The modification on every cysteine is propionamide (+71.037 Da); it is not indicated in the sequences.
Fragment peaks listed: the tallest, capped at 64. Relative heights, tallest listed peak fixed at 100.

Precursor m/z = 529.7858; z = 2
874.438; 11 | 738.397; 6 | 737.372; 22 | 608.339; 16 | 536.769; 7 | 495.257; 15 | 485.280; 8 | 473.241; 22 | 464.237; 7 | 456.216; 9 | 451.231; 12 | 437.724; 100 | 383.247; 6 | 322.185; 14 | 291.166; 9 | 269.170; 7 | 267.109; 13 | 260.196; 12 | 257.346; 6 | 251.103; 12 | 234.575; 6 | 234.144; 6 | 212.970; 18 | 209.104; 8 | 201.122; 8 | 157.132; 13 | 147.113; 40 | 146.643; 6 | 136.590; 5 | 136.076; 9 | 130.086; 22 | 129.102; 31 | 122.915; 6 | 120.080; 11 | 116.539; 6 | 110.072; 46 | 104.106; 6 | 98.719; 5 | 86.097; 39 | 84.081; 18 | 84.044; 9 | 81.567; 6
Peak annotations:
- y(1), 147.113
- y(5), 608.339
- y(6), 737.372
- b(2), 209.104
- b(3), 322.185
- b(4), 451.231
- y(1)-18, 129.102
- y(1)-17, 130.086
- immonium E-18, 84.044
- immonium K-17, 84.081
- immonium L/I, 86.097
- immonium H, 110.072
Match: AHLETTKMK [high]
Modified residues: none
Elemental formula: C45H79N13O14S
Monoisotopic mass: 1057.5590 Da
Error: -1.9 ppm
Intensity explained: 43%
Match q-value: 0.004
Protein match: MAGE family member E2 (MAGEE2, Q2KI70)
Residues: 471-479

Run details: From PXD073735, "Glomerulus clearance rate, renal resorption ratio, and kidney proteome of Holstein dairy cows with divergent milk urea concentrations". The sample under study is from Bos taurus. Conditions of this sample: strain: German Holstein; material: kidney cortex and medulla; medium: total mixed ration, 15% crude protein. Protease: trypsin. The instrument used was Q Exactive HF.